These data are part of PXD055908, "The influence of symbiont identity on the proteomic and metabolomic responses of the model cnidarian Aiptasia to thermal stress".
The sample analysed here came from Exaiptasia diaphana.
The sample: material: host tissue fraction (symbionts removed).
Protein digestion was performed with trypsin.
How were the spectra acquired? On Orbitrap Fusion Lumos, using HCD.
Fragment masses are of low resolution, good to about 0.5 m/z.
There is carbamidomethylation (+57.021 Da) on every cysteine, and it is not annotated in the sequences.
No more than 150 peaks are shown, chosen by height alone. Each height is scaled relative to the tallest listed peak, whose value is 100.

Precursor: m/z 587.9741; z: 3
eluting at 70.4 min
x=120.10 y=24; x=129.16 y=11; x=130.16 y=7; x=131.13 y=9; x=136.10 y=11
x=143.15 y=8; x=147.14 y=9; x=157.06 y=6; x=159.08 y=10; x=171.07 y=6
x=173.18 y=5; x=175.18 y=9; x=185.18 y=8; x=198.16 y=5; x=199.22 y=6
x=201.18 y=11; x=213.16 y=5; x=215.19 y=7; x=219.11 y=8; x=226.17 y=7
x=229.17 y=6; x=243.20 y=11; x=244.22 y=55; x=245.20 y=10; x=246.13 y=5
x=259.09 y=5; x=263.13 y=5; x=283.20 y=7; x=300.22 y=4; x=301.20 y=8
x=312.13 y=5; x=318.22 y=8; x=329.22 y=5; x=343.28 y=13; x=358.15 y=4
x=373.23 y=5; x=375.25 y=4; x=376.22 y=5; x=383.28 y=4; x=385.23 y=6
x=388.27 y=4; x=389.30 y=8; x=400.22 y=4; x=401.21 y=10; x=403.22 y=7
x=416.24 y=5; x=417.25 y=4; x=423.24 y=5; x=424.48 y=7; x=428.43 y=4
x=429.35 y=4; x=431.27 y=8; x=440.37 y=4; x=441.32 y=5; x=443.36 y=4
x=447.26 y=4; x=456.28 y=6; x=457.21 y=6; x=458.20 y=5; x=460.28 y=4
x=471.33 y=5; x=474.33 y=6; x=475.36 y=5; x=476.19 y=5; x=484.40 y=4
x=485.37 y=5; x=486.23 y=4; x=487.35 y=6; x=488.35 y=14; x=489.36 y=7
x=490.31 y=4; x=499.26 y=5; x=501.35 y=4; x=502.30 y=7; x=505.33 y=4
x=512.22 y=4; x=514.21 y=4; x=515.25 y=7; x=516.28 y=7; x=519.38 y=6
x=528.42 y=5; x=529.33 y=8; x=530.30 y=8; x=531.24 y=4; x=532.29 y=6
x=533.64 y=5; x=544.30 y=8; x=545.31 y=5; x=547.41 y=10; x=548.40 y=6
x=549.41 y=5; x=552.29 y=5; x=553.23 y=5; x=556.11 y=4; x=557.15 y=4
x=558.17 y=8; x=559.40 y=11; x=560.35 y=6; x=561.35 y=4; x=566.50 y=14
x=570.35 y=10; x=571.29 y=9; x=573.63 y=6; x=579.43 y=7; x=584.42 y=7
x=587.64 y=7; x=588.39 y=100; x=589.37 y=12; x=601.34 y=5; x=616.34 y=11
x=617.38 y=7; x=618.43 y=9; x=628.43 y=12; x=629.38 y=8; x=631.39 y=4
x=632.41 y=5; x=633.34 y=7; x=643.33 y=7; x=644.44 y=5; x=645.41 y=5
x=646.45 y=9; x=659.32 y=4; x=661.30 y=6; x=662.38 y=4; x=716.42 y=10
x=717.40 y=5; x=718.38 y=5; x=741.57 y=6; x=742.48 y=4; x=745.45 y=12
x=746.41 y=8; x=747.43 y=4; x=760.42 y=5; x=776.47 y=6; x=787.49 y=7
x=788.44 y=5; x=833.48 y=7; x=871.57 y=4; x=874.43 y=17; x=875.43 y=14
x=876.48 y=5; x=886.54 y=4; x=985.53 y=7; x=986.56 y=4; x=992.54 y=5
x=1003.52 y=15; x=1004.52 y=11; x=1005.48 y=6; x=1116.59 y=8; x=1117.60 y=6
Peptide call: GTGIFAVLEEECIVPK [near certain, 99%]
Calculated mass: 1760.9019 Da; Mass error: -0.8 ppm; Bond coverage: 12 of 15; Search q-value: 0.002; Observed mass: 1760.900 Da
Annotated peaks: {"120.10": "Imm-F", "129.16": "y1-H2O", "131.13": "a2", "147.14": "y1", "159.08": "b2", "198.16": "b3-H2O", "226.17": "y2-H2O", "244.22": "y2", "329.22": "b4", "343.28": "y3", "456.28": "y4", "502.30": "y8++", "529.33": "b6-H2O", "547.41": "b6", "616.34": "y5", "628.43": "b7-H2O", "646.45": "b7", "745.45": "y6", "874.43": "y7", "1003.52": "y8", "1004.52": "y8 iso1", "1116.59": "y9", "1117.60": "y9 iso1"}